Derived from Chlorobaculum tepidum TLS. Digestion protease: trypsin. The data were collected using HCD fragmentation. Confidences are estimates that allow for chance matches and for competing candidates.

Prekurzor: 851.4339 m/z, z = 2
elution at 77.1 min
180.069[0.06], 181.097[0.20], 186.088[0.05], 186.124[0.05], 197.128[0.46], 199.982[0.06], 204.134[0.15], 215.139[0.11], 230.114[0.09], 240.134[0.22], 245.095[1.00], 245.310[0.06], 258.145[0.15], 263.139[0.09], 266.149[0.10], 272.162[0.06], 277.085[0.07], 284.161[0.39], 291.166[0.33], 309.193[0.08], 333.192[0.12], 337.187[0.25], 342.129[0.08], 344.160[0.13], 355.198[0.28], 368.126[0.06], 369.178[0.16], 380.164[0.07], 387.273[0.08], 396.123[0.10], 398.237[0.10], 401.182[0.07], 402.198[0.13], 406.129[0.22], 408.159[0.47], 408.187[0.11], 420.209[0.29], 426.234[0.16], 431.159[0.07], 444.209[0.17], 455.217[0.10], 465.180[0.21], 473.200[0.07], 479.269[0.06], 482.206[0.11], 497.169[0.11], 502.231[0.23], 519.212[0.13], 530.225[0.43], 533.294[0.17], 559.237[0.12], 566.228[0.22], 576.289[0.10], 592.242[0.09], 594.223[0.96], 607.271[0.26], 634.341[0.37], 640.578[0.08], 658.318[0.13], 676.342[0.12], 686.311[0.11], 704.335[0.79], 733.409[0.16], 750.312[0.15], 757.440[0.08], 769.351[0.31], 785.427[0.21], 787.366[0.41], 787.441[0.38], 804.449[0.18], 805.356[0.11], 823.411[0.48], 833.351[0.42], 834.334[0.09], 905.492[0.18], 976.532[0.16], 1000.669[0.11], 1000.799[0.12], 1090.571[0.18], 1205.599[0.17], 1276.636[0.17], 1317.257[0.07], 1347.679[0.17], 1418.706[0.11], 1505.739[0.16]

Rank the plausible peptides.
1. PVSAAADNATAVTIESGK - confident, 98%

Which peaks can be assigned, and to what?
mz,ion
204.134,y(2)
291.166,y(3)
420.209,y(4)
533.294,y(5)
634.341,y(6)
733.409,y(7)
804.449,y(8)
905.492,y(9)
976.532,y(10)
1090.571,y(11)
1205.599,y(12)
1276.636,y(13)
1347.679,y(14)
1418.706,y(15)
1505.739,y(16)
197.128,b(2)
284.161,b(3)
355.198,b(4)
426.234,b(5)
186.124,y(2)-H2O
402.198,y(4)-H2O
266.149,b(3)-H2O
337.187,b(4)-H2O
398.237,a(5)
230.114,int(SAA)
240.134,int(VSA-H2O)
258.145,int(VSA)
272.162,int(TAV)

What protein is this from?
Uncharacterized protein (CT0059, Q8KGA9), residues 118 to 135.

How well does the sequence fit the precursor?
Taking 851.4363 as the calculated m/z, the error equals -2.8 ppm.

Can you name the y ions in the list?
y2, y3, y4, y5, y6, y7, y8, y9, y10, y11, y12, y13, y14, y15 and y16.

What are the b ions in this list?
b2, b3, b4 and b5.